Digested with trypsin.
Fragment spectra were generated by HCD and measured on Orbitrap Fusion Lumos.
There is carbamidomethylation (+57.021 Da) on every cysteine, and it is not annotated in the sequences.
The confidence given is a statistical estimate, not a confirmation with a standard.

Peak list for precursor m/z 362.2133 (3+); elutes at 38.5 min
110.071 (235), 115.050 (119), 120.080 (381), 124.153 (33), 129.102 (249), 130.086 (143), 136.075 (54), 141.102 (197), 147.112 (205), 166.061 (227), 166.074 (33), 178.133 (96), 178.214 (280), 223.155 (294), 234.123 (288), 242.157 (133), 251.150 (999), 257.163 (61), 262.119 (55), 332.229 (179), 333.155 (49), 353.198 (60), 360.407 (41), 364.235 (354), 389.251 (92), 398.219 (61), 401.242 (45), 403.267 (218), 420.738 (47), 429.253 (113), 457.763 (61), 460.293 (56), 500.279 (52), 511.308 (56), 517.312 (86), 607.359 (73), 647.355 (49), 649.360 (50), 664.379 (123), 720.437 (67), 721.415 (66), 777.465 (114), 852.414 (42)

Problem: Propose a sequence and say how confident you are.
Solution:
1. LHIFNAK(gg)K: 99%

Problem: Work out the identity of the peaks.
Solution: 251.150 = b2; 120.080 = immonium F; 364.235 = b3; 223.155 = a2; 234.123 = int FN-CO; 129.102 = y1-H2O; 110.071 = immonium H; 147.112 = y1; 130.086 = y1-NH3; 389.251 = y2; 398.219 = int HIF; 460.293 = y3; 511.308 = b4; 262.119 = int FN; 333.155 = int FNA

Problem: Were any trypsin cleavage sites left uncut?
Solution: None.

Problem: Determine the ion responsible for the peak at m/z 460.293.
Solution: For m/z 460.293, the assignment is y3: the last 3 residues (AKK), charge 1+.

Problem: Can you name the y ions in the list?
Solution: y1, y2 and y3.